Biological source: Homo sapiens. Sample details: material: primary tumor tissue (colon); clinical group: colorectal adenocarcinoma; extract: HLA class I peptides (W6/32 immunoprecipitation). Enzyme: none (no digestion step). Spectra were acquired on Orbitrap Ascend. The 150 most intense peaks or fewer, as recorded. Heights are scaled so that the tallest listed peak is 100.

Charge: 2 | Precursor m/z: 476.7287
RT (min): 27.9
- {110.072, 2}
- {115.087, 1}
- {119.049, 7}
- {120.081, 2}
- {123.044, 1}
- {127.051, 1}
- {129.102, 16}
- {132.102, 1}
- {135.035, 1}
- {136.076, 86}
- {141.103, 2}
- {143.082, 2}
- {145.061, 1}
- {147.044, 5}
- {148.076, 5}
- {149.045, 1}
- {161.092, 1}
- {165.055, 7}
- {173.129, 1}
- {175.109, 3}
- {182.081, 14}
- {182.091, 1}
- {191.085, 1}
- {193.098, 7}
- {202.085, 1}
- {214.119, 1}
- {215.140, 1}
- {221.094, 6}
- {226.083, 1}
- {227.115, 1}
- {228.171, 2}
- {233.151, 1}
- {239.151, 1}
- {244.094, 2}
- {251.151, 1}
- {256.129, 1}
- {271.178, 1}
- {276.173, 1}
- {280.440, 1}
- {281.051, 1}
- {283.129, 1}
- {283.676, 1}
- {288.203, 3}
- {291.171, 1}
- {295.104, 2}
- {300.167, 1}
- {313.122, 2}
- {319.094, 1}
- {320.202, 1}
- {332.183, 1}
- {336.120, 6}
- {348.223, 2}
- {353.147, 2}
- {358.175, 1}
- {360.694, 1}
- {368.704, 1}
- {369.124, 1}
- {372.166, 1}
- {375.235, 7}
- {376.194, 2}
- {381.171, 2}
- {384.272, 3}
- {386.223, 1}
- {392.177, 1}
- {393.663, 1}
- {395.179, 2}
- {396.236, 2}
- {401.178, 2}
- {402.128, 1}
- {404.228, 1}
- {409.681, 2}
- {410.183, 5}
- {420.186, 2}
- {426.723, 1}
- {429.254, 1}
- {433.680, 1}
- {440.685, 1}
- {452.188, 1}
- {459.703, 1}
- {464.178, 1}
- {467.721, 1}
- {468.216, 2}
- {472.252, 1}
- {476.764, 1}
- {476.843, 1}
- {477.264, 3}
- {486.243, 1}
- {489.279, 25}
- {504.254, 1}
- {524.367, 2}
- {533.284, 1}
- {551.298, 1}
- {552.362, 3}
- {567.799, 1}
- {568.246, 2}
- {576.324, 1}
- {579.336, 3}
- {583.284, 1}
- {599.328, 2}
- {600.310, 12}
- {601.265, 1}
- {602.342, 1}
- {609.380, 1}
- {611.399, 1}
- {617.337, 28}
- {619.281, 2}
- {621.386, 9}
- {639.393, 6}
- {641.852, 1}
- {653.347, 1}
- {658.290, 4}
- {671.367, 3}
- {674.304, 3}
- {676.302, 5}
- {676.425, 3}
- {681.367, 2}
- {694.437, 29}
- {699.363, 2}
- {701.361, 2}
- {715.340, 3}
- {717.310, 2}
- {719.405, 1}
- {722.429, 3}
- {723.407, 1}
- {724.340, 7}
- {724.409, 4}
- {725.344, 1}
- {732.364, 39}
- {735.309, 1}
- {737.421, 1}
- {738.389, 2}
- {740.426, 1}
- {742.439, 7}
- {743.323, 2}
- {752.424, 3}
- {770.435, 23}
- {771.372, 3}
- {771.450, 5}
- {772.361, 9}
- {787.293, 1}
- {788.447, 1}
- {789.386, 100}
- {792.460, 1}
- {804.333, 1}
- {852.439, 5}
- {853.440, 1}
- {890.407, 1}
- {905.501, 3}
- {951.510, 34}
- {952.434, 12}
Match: YGDQNSRL
Posterior probability: 0.99
Molecular formula: C39H61N13O15; Monoisotopic mass: 951.4410 Da; Intensity explained: 50%; Cleavages seen: 7 of 7; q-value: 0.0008; From protein: ATP-binding cassette sub-family G member 1 (ABCG1, P45844); Residues: 333-340; Species: Homo sapiens
Fragment annotation: 789.386 -> y7+; 136.076 -> immonium Y; 732.364 -> y6+; 617.337 -> y5+; 489.279 -> y4+; 600.310 -> y5-NH3+; 772.361 -> y7-NH3+; 375.235 -> y3+; 193.098 -> a2+; 221.094 -> b2+; 336.120 -> b3+; 715.340 -> y6-NH3+; 771.372 -> y7-H2O+; 288.203 -> y2+; 468.216 -> p-NH3++; 244.094 -> int(DQ); 599.328 -> y5-H2O+; 472.252 -> y4-NH3+; 300.167 -> y5-H2O++; 132.102 -> y1+; 486.243 -> int(QNSR); 804.333 -> b7-NH3+; 271.178 -> y2-NH3+; 358.175 -> y6-NH3++; 467.721 -> p-H2O++; 464.178 -> b4+
Apparently also in the isolation window: VKRPASMY, 2+, precursor 476.26. Ions: 182.081 -> y1+; 228.171 -> b2+; 313.122 -> y2+; 384.272 -> b3+; 552.362 -> b5+; 568.246 -> y5+; 639.393 -> b6+; 770.435 -> b7+; 852.439 -> y7+